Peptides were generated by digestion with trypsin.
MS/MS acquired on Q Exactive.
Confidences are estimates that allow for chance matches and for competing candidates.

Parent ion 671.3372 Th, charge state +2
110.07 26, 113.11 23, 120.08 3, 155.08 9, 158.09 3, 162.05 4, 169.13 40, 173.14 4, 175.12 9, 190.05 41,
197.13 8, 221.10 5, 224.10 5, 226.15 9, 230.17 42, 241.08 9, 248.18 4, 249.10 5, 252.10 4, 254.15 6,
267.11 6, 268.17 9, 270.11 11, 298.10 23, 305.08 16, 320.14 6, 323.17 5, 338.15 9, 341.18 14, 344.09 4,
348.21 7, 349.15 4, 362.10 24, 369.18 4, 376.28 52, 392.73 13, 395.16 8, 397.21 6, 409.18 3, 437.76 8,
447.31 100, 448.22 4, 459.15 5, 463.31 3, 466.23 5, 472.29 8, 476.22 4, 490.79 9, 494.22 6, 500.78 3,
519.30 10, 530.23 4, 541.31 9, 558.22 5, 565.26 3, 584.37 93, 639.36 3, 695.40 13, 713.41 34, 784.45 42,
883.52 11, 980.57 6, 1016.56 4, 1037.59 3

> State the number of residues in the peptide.
Peptide length = 10 residues.

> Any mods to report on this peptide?
Yes. Modification entry: acetylation on the N-terminus, oxidation on M1 and a TMT 6/10/11-plex tag on K10.

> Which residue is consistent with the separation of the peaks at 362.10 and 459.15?
The gap equals 97.05 and corresponds to proline (P), which has a residue mass of 97.05.

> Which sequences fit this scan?
[Acetyl]-M[Oxidation]DGPVAEHAK[TMT6plex], probability 0.99

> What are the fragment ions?
| m/z | ion |
|---|---|
| 110.07 | imm(H) |
| 155.08 | internal GP |
| 169.13 | internal PV-28 |
| 190.05 | b1 |
| 197.13 | internal PV |
| 230.17 | whole tag |
| 241.08 | b2-64 |
| 249.10 | internal EH-18 |
| 254.15 | internal GPV |
| 267.11 | internal EH |
| 268.17 | internal PVA |
| 270.11 | internal DGP |
| 298.10 | b3-64 |
| 305.08 | b2 |
| 320.14 | internal AEH-18 |
| 338.15 | internal AEH |
| 344.09 | b3-18 |
| 362.10 | b3 |
| 369.18 | internal DGPV |
| 376.28 | y1 |
| 392.73 | y5(2+) |
| 395.16 | b4-64 |
| 397.21 | internal PVAE |
| 409.18 | internal AEHA |
| 447.31 | y2 |
| 459.15 | b4 |
| 490.79 | y7(2+) |
| 494.22 | b5-64 |
| 519.30 | y8(2+) |
| 530.23 | a5 |
| 558.22 | b5 |
| 565.26 | b6-64 |
| 584.37 | y3 |
| 695.40 | y4-18 |
| 713.41 | y4 |
| 784.45 | y5 |
| 883.52 | y6 |
| 980.57 | y7 |
| 1037.59 | y8 |

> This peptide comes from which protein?
Serine dehydratase-like (SDSL, Q96GA7), residues 1 to 10.